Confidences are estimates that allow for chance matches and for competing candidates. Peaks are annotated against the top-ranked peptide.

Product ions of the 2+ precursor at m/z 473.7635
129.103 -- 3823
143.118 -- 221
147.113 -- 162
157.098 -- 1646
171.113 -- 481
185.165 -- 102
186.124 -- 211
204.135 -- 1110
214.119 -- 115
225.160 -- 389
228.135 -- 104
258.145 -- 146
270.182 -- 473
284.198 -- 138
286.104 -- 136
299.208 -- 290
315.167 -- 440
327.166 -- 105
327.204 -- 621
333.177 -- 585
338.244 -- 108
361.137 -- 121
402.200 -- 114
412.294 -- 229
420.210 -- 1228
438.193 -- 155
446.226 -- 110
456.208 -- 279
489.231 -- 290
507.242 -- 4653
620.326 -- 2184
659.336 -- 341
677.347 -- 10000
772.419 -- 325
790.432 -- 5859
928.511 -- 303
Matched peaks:
129.10: a2
143.12: LG-CO internal
147.11: y1
157.10: b2
171.11: LG internal
186.12: y2-H2O
204.14: y2
258.15: GIS internal
270.18: b3
284.20: LGI internal
299.21: a4
315.17: y3-H2O
327.20: b4
333.18: y3
361.14: SSEG internal
402.20: y4-H2O
420.21: y4
489.23: y5-H2O
507.24: y5
620.33: y6
659.34: y7-H2O
677.35: y7
772.42: y8-H2O
790.43: y8
Peptide call: GVLGISSEGK [0.99]
Mods: none | Calculated mass: 945.5131 Da | Mass error: -0.7 ppm | Share of listed intensity explained: 94% | Bond coverage: 8 of 9 | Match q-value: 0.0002 | Measured neutral mass: 945.512 Da | Order not shown by the fragments: G1-V2

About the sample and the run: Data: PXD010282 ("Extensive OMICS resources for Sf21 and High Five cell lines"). Species listed for the study: Spodoptera frugiperda and Trichoplusia ni. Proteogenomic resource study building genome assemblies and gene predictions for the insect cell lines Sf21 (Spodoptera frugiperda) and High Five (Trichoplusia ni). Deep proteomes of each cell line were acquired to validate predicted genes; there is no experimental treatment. The sample: strain: High Five; material: cells; extract: tryptic peptides, high pH reversed-phase prefractionated; method: MaxQuant Andromeda peak list, HCD FTMS. Protease used: trypsin. The peak lists were processed by MaxQuant, which moves fragments of known charge to their 1+ m/z.